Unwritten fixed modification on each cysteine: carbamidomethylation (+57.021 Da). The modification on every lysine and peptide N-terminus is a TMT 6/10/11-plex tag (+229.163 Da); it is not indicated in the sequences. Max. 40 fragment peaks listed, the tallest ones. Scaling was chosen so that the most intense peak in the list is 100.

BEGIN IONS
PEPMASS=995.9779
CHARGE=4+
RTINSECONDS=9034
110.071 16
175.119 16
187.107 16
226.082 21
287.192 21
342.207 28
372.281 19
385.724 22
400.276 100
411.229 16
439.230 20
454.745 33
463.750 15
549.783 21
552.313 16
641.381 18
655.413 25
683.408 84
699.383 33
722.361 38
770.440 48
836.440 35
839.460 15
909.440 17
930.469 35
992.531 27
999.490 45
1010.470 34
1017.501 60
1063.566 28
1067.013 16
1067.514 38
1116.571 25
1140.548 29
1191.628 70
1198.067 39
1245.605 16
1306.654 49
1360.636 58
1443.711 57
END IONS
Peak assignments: 175.12: y1+ +R, 439.23: y3+ +YT, 552.31: y4+ +I, 699.38: y5+ +F, 836.44: y6+ +H, 992.53: y8+ +GV, 1063.57: y9+ +A, 1191.63: y11+ +GA, 1306.65: y12+ +D, 1443.71: y13+ +H, 722.36: y13++, 909.44: y16++ +CTI, 1010.47: y18++ +SD, 1067.01: y19++ +L, 1140.55: y20++ +F, 287.19: b1+ +G, 400.28: b2+ +L, 683.41: b4+ +PW, 770.44: b5+ +S, 930.47: b6+ +C, 1017.50: b7+ +S, 1116.57: b8+ +V, 1245.61: b9+ +E, 1360.64: b10+ +D, 999.49: b7-H2O+, 372.28: a2+, 655.41: a4+, 187.11: SV internal, 110.07: immonium H, 1067.51: y19++ iso1
Call: GLPWSCSVEDVQNFLSDCTIHDGAAGVHFIYTR [0.99]
Modified residues: only the fixed ones | Formula: C173[13C]4H263N46[15N]O54S2 | Calculated monoisotopic mass: 3979.8824 Da | Explained intensity: 83% | Source protein: RRM domain-containing protein (HNRNPF, A0ABI7WIR5) | Residues whose order the peaks leave open: P3-W4, V11-N13, S16-D17, C18-I20, G23-A24, G26-V27, Y31-T32

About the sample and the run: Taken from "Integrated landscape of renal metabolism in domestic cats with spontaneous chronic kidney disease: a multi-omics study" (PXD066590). The biological material was derived from Felis catus. Experimental condition: material: kidney medulla. Enzyme used for proteolysis: trypsin. The mass spectrometer used for acquisition was Orbitrap Fusion Lumos.